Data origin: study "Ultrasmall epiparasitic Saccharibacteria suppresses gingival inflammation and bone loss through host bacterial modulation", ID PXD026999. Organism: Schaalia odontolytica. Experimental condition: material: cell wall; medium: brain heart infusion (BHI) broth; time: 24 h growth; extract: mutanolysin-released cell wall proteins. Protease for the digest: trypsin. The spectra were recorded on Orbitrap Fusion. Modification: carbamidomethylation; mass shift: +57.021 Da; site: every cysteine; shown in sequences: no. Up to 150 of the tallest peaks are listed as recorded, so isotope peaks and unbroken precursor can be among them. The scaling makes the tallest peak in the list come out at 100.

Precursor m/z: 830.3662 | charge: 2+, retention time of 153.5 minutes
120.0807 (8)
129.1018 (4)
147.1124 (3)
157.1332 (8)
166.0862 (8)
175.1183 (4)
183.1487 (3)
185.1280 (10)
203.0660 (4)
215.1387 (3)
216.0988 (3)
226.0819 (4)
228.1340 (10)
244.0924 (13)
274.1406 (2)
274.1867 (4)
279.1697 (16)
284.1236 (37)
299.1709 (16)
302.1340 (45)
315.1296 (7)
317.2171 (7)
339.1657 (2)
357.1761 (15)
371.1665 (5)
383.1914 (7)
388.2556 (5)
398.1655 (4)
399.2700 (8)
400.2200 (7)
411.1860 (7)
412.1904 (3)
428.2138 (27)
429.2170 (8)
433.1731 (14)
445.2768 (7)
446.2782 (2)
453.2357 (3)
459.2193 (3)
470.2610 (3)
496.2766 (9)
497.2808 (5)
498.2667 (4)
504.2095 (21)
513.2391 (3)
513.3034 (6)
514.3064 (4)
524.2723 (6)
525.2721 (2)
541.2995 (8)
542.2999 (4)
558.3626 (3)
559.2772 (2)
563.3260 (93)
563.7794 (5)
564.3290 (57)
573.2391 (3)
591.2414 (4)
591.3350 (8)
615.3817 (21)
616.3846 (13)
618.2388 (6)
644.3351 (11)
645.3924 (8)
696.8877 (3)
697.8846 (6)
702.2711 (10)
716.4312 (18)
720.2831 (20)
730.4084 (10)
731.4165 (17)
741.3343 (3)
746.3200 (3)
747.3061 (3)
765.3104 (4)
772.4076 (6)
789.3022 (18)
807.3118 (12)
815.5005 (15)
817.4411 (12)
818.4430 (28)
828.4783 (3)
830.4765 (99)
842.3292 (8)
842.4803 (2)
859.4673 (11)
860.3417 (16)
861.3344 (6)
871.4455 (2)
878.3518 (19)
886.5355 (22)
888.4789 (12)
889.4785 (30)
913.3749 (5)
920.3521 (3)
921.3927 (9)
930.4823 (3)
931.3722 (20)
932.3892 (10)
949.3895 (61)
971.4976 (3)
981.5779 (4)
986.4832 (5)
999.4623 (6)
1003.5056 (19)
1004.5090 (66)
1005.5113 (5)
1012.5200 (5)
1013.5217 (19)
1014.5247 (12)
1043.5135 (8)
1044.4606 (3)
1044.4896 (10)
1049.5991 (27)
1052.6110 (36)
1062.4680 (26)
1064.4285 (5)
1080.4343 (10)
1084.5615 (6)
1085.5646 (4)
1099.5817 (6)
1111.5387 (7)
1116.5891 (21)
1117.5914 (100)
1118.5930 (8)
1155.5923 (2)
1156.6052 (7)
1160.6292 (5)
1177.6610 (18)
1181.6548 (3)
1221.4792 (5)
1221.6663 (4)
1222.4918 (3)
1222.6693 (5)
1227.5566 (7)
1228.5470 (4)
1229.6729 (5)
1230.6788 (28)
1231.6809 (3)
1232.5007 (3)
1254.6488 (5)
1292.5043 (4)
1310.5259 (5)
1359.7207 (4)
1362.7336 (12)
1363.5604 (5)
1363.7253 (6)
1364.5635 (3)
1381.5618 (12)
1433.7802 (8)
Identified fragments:
166.0862 y1 +F
279.1697 y2 +I
1227.5566 y12
203.0660 b2 +DS
302.1340 b3 +V
433.1731 b4 +M
1310.5259 b13
1381.5618 b14 +A
284.1236 b3-18
746.3200 b7-18
1221.4792 b12-18
1292.5043 b13-18
1363.5604 b14-18
274.1406 a3
120.0807 immonium F
1222.4918 b12-18 iso1
1364.5635 b14-18 iso1
ID: DSVMPSFGDSESAAIF 85%
Calculated monoisotopic mass: 1658.7134 Da
Precursor error: +2.7 ppm
Intensity explained: 10%
Backbone bonds with an ion: 6 of 15
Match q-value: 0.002
From protein: DNA-directed RNA polymerase subunit alpha (rpoA, A0A2I1I1N7)
Species: Schaalia odontolytica
Observed mass: 1658.718 Da
Order not shown by the fragments: D1-S2, P5-A13